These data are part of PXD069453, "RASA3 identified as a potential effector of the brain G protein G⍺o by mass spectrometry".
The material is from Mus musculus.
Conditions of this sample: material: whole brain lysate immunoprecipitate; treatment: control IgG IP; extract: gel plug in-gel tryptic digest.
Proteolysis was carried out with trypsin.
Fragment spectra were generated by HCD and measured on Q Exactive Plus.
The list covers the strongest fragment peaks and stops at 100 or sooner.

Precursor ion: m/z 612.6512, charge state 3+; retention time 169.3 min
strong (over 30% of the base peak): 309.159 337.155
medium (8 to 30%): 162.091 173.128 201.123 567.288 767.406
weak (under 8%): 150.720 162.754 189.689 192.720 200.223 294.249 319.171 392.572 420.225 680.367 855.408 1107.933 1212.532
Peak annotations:
319.17	y3
420.23	y4
567.29	y5
680.37	y6
767.41	y7
855.41	b8
Candidate: TPTSPLEELTSLFTSGR, highly likely
Calculated mass: 1834.9313 Da | Error: +0.3 ppm | Intensity explained: 20% | Bonds covered: 6 of 16 | Protein match: Neuronal tyrosine-phosphorylated phosphoinositide-3-kinase adapter 2 (Nyap2, Q8BM65) | Species: Mus musculus | Stretches of unproven order: T1-E8, L9-T10, S15-R17